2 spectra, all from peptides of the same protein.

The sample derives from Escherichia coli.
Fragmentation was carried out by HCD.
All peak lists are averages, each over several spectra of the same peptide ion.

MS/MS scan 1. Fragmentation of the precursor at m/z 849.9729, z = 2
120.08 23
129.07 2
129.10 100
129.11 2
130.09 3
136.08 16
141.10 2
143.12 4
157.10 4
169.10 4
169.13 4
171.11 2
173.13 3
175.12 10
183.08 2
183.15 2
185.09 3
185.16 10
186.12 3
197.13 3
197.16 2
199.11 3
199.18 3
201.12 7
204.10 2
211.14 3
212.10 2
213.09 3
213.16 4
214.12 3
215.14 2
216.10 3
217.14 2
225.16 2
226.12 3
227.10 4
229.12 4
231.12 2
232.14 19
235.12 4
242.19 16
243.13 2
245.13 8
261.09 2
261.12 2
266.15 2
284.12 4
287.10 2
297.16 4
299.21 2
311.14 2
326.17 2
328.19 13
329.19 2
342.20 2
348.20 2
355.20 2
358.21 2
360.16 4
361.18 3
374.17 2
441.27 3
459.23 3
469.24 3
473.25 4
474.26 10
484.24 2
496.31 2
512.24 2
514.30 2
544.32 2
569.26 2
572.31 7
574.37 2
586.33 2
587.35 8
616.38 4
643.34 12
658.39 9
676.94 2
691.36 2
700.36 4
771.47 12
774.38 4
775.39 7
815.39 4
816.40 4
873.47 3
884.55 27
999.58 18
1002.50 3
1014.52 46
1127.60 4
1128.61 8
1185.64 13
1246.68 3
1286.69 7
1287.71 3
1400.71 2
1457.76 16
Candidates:
1. LKGNTGEN[Deamidated]LLALLEGR (confidence 99%)
Annotated peaks:
y8	884.55
y2	232.14
y9	999.58
b2	242.19
y14	1457.76
y11	1185.64
y7	771.47
y1	175.12
y4	474.26
y6	658.39
y5	587.35
y10	1128.61
y12	1286.69
b7	700.36
b8 M+1	816.40
b8	815.39
y3	361.18
y12 M+1	1287.71
int. N[Deamidated]LL	342.20
y13	1400.71
b5	514.30
b3	299.21
b2-NH3	225.16
R immonium	129.11

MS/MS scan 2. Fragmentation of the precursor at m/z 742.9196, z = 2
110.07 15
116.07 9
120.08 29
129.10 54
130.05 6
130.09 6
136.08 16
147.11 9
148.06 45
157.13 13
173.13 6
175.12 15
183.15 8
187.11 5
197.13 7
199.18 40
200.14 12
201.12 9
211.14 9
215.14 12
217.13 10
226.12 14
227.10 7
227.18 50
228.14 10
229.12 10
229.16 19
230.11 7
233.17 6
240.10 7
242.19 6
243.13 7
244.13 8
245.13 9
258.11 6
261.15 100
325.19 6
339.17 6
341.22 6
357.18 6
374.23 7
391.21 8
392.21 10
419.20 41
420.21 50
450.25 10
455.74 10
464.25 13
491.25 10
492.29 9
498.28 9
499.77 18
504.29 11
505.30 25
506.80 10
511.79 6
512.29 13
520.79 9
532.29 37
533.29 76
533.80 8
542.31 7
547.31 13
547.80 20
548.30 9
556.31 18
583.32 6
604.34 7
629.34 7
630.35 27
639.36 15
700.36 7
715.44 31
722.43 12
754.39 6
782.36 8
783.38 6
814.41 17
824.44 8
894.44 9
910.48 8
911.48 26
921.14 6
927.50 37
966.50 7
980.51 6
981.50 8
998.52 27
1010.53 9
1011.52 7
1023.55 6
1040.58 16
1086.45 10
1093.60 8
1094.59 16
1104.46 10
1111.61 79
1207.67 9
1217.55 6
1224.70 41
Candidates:
1. LKGNTGENLLALLE (confidence 98%)
Annotated peaks:
y2	261.15
b11	1111.61
y1	148.06
b12	1224.70
b9	927.50
b11-NH3++	547.80
b11++	556.31
b8	814.41
b11-NH3	1094.59
b10	1040.58
b9++	464.25
b11-H2O++	547.31
b9-NH3++	455.74
b10++	520.79
b11-NH3++ M+1	548.30
b12-NH3	1207.67
b9-NH3	910.48
b11-H2O	1093.60
y2-H2O	243.13
b7	700.36
y3	374.23
b12-NH3++	604.34
int. NLL	341.22
b10-NH3	1023.55
int. ENL-H2O	339.17
b2	242.19
int. ENL	357.18
b10-H2O++	511.79
y1-H2O	130.05

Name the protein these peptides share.
Small ribosomal subunit protein uS4 (rpsD, P0A7V8).

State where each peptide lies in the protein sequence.
LKGNTGENLLALLE (82-95), LKGNTGENLLALLEGR (82-97).

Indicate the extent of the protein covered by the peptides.
covered=16; length=206 residues; coverage=8%